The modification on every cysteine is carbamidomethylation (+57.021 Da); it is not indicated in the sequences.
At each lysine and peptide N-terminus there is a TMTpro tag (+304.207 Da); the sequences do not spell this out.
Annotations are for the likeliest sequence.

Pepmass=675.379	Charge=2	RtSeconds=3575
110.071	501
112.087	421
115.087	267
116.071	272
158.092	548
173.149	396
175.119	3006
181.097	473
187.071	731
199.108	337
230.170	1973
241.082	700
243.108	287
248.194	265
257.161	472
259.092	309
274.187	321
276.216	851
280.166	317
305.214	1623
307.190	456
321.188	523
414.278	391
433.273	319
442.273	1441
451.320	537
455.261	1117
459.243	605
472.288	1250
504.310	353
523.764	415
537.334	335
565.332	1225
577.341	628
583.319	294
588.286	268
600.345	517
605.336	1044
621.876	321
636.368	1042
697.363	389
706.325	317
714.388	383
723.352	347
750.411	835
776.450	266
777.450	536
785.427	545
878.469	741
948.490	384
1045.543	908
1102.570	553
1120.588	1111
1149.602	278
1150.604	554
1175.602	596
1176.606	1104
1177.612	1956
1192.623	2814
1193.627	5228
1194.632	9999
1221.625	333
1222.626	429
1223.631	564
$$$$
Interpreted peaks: imm R-NH3 at 112.087, y1-NH3 at 158.092, y1 at 175.119, y2-NH3 at 257.161, y2 at 274.187, tag ion at 305.214, y4-NH3 at 455.261, y4 at 472.288, a2 at 537.334, b2 at 565.332, y5-NH3 at 583.319, y5 at 600.345, b3 at 636.368, y6-NH3 at 697.363, y6 at 714.388, b4 at 750.411, y7 at 785.427, b5 at 878.469, y8 at 948.490
Top hit: PYANQPTVR
Estimated confidence: secure
PTMs: only the fixed ones | Molecular formula: C54[13C]7H97N15[15N]2O17 | Matched intensity: 26% | Bonds covered: 7 of 8 | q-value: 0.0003 | Source protein: DNA-directed RNA polymerase II subunit RPB3 (POLR2C, P19387) | Protein positions: 2-10 | Protein's organism: Homo sapiens | Measured neutral mass: 1348.743 Da | Residues whose order the peaks leave open: P6-T7

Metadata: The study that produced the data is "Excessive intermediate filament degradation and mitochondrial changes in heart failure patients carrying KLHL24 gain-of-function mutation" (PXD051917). The biological material was derived from Homo sapiens. Digested with trypsin. The instrument was Orbitrap Exploris 480, and the fragmentation method was HCD.